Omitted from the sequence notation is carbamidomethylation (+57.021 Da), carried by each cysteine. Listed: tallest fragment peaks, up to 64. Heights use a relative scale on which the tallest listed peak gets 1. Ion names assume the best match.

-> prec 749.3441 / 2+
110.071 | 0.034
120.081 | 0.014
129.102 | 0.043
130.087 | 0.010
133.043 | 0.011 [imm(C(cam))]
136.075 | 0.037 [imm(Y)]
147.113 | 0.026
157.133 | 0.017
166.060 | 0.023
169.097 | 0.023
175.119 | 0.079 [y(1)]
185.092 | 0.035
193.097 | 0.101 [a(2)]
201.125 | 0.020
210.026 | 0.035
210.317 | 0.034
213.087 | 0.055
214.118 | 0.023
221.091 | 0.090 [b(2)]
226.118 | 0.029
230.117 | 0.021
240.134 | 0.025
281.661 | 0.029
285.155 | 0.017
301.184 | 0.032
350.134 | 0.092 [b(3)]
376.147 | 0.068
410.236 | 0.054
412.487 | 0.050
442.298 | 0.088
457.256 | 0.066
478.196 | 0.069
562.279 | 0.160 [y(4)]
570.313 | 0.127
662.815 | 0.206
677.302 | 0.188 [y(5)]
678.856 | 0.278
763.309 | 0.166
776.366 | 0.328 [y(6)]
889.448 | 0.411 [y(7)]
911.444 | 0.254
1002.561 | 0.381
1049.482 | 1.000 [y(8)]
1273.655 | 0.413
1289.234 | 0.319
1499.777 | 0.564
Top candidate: GYEVCIVDNLCR (secure)
Modified residues: only the fixed ones
Formula: C62H100N18O21S2
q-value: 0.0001
From protein: UDP-sulfoquinovose synthase (SQD1, Q763T6)
Location: 106-117
Neutral mass: 1496.674 Da
Order not fixed by the main ion series: G1-Y2, N9-C11

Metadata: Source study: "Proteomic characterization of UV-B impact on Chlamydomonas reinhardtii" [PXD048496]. The sample is from Chlamydomonas reinhardtii. Recorded for this sample: material: cells, membrane-enriched pellet; treatment: UV-B; time: 16 h; medium: High Salt Medium. Proteins were subjected to digestion with trypsin. The instrument was Q Exactive HF.